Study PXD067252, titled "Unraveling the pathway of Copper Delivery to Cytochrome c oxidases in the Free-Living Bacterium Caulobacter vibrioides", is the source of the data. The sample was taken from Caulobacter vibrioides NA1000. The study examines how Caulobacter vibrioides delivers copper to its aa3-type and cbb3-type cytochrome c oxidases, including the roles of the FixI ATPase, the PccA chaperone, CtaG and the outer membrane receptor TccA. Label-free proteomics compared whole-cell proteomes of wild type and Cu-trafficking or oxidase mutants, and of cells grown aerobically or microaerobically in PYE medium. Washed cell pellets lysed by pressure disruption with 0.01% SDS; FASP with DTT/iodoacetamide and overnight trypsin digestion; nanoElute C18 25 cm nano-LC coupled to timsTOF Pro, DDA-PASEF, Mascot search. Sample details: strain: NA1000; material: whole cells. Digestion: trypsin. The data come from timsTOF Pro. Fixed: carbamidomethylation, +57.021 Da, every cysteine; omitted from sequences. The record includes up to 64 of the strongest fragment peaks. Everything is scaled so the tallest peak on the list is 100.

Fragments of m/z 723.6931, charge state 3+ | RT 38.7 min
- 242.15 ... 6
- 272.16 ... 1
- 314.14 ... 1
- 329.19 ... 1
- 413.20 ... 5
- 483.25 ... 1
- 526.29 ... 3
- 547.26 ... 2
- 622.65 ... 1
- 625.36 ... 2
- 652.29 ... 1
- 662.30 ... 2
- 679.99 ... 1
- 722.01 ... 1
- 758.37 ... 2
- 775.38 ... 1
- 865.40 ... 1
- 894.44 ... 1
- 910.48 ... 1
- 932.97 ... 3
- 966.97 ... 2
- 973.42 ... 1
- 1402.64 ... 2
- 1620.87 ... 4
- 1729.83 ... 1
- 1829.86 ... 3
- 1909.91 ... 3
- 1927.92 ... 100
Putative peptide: LQPTDVIVFHDEIDM(+15.99)APGR (99%)
Calculated mass: 2168.0572 Da
Intensity explained: 85%
Source protein: Peptidyl-tRNA hydrolase (pth, B8GZU8)
Location: 85-103
Neutral mass: 2168.057 Da
Labelled peaks:
| m/z | ion |
|---|---|
| 1927.92 | y17 |
| 242.15 | b2 |
| 413.20 | int PTDV |
| 1909.91 | y17-H2O |
| 662.30 | y6 |
| 625.36 | int PTDVIV |
| 1402.64 | y12 |
| 547.26 | y5 |
| 758.37 | y13^2 |
| 865.40 | y15^2 |
| 329.19 | y3 |
| 314.14 | int PTD |
| 1729.83 | y15 |
| 775.38 | y7 |
| 652.29 | y11^2 |